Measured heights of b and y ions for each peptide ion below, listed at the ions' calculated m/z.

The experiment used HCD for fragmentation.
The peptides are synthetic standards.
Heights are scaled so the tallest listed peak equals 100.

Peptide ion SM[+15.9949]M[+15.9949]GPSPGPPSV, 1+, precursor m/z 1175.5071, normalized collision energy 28
235.0747 1 b2
302.1711 1 y3
382.1101 2 b3
399.2238 35 y4
439.1316 3 b4
456.2453 2 y5
536.1843 1 b5
553.2980 100 y6
623.2164 8 b6
640.3301 2 y7
720.2691 2 b7
737.3828 13 y8
777.2906 20 b8
794.4043 14 y9
874.3433 5 b9
941.4397 11 y10
971.3961 1 b10
1058.4281 4 b11
1088.4751 1 y11

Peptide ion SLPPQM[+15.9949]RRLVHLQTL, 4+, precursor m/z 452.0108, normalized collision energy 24
132.1019 5 y1
201.1234 16 b2
233.1496 10 y2
298.1761 1 b3
361.2082 1 y3
470.9381 1 y11 3+
482.2784 1 b12 3+
503.2890 2 y12 3+
524.9645 2 b13 3+
535.6400 100 y13 3+
558.6471 1 b14 3+
573.3347 1 y14 3+
611.3511 1 y5
666.3719 1 b11 2+
722.9139 1 b12 2+
754.4299 2 y12 2+

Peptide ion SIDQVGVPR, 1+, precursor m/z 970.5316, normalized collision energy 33
272.1717 26 y2
428.2616 6 y4
444.2089 10 b4
543.2773 6 b5
600.2988 10 b6
655.3886 100 y6
699.3672 12 b7

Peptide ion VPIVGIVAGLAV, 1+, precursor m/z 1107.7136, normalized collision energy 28
310.2125 27 b3
409.2809 28 b4
466.3024 33 b5
579.3865 100 b6
678.4549 65 b7
749.4920 36 b8
806.5134 47 b9
919.5975 39 b10